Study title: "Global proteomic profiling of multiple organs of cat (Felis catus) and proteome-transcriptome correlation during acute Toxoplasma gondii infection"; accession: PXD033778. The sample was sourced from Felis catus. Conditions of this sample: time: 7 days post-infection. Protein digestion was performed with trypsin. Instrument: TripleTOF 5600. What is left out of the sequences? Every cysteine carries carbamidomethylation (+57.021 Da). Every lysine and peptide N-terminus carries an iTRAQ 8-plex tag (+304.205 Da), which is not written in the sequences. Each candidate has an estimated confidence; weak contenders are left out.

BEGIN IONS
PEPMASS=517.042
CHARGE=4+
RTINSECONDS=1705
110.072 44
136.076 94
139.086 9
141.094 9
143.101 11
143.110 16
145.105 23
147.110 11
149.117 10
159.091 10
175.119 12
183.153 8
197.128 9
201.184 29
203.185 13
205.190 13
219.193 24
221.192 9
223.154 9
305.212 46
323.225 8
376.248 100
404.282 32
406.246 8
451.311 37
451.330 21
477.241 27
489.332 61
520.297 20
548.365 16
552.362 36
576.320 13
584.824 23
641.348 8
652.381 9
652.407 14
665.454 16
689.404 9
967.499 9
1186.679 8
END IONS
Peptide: AIYVEYGYHITK 99%
PTMs: only the fixed ones; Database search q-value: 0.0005; Protein: Phosphoglucomutase 2 (PGM2, A0ABI7YVM4); Protein positions: 467-478; Taxon: Felis catus; Residues whose order the peaks leave open: V4-H9
Fragment annotation: 451.311 is y1; 552.362 is y2; 665.454 is y3; 376.248 is b1; 489.332 is b2; 652.407 is b3; 584.824 is y7-NH3²⁺; 110.072 is imm H; 136.076 is imm Y; 305.212 is tag ion